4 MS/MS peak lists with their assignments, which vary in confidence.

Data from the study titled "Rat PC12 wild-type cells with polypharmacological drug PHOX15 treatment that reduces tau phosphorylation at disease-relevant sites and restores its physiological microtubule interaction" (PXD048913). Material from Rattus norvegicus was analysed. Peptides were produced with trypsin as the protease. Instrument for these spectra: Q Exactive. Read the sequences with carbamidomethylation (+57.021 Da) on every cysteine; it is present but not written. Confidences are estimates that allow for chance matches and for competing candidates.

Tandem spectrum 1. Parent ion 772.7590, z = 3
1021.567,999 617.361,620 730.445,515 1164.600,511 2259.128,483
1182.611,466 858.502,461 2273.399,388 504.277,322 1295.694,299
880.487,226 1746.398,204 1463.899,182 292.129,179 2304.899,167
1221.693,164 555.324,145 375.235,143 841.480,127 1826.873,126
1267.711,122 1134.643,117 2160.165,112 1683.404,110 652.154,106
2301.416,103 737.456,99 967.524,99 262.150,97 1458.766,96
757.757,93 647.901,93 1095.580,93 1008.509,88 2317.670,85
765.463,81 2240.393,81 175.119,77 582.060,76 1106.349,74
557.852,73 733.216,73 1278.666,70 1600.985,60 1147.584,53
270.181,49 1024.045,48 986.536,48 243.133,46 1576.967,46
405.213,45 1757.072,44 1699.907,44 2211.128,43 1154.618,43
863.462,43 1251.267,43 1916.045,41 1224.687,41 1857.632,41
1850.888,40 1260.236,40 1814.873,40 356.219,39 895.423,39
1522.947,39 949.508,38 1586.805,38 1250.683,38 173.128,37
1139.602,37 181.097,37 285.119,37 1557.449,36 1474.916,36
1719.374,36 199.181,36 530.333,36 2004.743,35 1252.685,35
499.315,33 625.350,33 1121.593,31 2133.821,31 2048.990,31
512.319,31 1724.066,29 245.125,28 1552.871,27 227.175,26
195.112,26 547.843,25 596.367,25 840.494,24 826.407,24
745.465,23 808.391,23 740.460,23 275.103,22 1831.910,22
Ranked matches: {"(+43.01)-LLERPLDSQSIYQLIEISR": 0.75}
Interpreted peaks:
  175.119 y1
  199.181 internal LI-CO
  227.175 internal LI
  243.133 internal LE
  245.125 y2-NH3
  262.150 y2
  270.181 b2
  292.129 internal YQ
  356.219 internal LIE
  375.235 y3
  405.213 internal IYQ
  504.277 y4
  555.324 b4
  617.361 y5
  730.445 y6
  765.463 b6
  840.494 y7-H2O
  841.480 y7-NH3
  858.502 y7
  863.462 b7-NH3
  880.487 b7
  949.508 b8-H2O
  967.524 b8
  1021.567 y8
  1024.045 y17^2+
  1095.580 b9
  1134.643 y9
  1154.618 a10
  1164.600 b10-H2O
  1182.611 b10
  1221.693 y10
  1278.666 b11-NH3
  1295.694 b11
  1458.766 b12
  1586.805 b13
  1699.907 b14
  2160.165 y18

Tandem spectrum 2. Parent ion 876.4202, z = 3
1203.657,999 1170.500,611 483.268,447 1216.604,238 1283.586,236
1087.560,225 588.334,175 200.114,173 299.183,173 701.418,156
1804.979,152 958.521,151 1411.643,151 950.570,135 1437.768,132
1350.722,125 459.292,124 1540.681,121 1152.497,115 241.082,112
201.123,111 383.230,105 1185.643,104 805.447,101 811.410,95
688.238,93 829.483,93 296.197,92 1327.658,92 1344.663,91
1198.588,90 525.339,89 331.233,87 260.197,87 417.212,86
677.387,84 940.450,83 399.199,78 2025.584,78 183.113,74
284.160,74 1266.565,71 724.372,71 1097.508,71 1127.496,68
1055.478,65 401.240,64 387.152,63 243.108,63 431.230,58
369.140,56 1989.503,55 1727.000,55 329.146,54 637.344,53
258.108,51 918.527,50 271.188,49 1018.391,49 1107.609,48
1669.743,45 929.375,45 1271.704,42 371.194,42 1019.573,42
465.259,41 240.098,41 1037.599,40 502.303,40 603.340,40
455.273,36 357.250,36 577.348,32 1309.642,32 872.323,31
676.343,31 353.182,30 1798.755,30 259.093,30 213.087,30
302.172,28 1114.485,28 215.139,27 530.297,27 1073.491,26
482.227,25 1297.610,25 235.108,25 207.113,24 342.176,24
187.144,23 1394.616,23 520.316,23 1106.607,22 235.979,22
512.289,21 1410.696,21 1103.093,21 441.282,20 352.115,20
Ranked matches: {"(+43.01)-RVPSPGSSEDDLQEEEQLEQAIK": 0.80}
Interpreted peaks:
  200.114 b1
  240.098 internal QE-H2O
  241.082 internal EE-H2O
  258.108 internal QE
  259.093 internal EE
  260.197 y2
  271.188 a2
  284.160 internal VPS
  299.183 b2
  329.146 internal EQA
  331.233 y3
  353.182 internal LQE-H2O
  369.140 internal QEE-H2O
  371.194 internal LQE
  387.152 internal QEE
  441.282 y4-H2O
  455.273 a4
  459.292 y4
  465.259 b4-H2O
  483.268 b4
  588.334 y5
  637.344 b6
  701.418 y6
  724.372 b7
  811.410 b8
  829.483 y7
  940.450 b9
  958.521 y8
  1055.478 b10
  1087.560 y9
  1152.497 b11-H2O
  1170.500 b11
  1198.588 y10-H2O
  1216.604 y10
  1266.565 b12-NH3
  1283.586 b12
  1344.663 y11
  1394.616 b13-NH3
  1411.643 b13
  1540.681 b14
  1669.743 b15
  1798.755 b16

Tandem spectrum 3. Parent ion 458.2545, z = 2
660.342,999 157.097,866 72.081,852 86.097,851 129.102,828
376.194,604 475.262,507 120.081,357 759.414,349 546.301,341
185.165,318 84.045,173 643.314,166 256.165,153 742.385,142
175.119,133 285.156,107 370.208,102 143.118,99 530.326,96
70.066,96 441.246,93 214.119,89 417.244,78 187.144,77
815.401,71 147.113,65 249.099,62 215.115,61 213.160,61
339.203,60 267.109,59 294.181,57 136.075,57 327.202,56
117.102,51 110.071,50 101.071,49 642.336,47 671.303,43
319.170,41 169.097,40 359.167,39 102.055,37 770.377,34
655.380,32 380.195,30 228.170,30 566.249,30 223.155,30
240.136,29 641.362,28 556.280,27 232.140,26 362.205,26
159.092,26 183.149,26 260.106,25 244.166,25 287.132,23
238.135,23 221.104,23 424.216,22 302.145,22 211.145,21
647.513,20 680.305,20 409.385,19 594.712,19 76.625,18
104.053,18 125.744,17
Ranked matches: {"(+43.01)-LVNAVGSGR": 0.85}
Source protein: Secretogranin-2 (Scg2, P10362)
Location: 319-327
Organism: Rattus norvegicus
Order not fixed by the main ion series: none
Interpreted peaks:
  72.081 imm. V
  86.097 imm. L/I
  129.102 a1
  157.097 b1
  175.119 y1
  214.119 internal VN
  215.115 y2-NH3
  228.170 a2
  232.140 y2
  238.135 y5^2+
  256.165 b2
  285.156 internal VNA
  302.145 y3-NH3
  319.170 y3
  359.167 y4-NH3
  370.208 b3
  376.194 y4
  424.216 b4-NH3
  441.246 b4
  475.262 y5
  546.301 y6
  642.336 y7-H2O
  643.314 y7-NH3
  660.342 y7
  742.385 y8-NH3
  759.414 y8

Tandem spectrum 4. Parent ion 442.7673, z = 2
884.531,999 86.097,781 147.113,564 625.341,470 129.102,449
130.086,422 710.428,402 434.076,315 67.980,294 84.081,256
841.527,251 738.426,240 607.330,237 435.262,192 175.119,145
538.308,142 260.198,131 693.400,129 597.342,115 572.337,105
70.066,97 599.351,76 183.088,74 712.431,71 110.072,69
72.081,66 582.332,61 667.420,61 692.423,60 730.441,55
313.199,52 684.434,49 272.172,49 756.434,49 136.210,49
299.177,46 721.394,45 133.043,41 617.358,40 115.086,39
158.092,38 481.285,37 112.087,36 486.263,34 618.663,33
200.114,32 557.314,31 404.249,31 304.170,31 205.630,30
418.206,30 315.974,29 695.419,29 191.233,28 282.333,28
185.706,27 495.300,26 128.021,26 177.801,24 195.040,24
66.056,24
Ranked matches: {"(+43.01)-RIPAGSLK": 0.85}
Source protein: Secretogranin-2 (Scg2, P10362)
Location: 570-577
Organism: Rattus norvegicus
Order not fixed by the main ion series: P3-A4
Interpreted peaks:
  70.066 imm. P
  84.081 imm. K-NH3
  86.097 imm. L/I
  112.087 imm. R-NH3
  129.102 y1-H2O
  130.086 y1-NH3
  147.113 y1
  200.114 b1
  260.198 y2
  304.170 b6-H2O^2+
  313.199 b2
  404.249 y4
  481.285 b4
  538.308 b5
  572.337 y6
  597.342 a6
  607.330 b6-H2O
  625.341 b6
  667.420 y7-H2O
  710.428 a7
  721.394 b7-NH3
  738.426 b7
  884.531 p